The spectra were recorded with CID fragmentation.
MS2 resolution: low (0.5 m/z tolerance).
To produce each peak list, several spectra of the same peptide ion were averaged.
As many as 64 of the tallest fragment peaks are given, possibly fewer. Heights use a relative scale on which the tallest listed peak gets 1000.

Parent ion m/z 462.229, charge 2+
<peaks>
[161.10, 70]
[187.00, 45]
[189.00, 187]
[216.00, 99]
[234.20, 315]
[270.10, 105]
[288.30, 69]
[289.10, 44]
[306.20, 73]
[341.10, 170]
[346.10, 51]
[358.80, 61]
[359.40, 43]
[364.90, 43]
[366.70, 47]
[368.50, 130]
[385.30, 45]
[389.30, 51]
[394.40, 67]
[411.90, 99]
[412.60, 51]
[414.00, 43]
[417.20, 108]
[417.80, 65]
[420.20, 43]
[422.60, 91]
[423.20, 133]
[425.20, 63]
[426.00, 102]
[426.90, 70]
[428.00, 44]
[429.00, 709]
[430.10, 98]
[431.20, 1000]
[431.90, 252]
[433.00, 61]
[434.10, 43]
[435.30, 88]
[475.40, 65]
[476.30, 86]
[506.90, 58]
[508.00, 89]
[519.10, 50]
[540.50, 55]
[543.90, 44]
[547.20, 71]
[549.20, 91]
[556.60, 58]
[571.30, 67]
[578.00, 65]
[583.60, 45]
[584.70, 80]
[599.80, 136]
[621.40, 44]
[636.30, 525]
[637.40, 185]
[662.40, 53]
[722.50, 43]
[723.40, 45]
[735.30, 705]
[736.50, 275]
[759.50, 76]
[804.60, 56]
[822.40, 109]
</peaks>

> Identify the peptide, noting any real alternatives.
TSVC(+57.02)SLEK
How sure: very strong

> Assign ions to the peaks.
y3 389.30
y4 476.30
y5 636.30
y6 735.30
y6^2 368.50
y7 822.40
y7^2 411.90
b2 189.00
b3 288.30
b3-18 270.10
a2 161.10
a4 420.20
y5 iso1 637.40

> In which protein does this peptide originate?
UPF0659 protein C216.03 (SPBC216.03, Q9Y7K0), residues 48 to 55.

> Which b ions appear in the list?
b2 and b3.